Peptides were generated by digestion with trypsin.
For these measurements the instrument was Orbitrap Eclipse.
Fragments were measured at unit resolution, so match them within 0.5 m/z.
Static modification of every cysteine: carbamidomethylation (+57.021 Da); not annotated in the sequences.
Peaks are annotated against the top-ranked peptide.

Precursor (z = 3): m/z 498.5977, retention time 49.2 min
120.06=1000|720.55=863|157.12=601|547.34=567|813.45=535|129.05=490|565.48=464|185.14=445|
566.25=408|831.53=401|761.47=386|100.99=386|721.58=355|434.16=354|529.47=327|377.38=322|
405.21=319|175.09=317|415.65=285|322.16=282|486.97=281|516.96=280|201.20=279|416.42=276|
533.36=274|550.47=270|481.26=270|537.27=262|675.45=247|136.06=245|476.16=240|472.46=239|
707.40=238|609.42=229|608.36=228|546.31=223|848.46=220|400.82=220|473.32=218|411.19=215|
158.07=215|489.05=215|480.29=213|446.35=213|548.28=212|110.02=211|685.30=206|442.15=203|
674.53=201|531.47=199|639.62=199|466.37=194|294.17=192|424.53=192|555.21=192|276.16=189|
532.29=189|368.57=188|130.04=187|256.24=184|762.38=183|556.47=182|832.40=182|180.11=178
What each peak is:
y2 +FK	294.17
y4 +QQ	550.47
y6 +GL	720.55
y7 +Q	848.46
b2 +LS	201.20
b4 +QM(+15.99)	476.16
b5 +A	547.34
b8 +VQG	831.53
b12²⁺	674.53
y4-NH3	533.36
immonium F	120.06
b5 isotope	548.28
y6 isotope	721.58
b8 isotope	832.40
Top candidate: LSQM(+15.99)AVQGLQQFK
Reliability: very high
Calculated monoisotopic mass: 1492.7708 Da
Cleavages seen: 9 of 12
Order not fixed by the main ion series: L1-S2, Q3-M4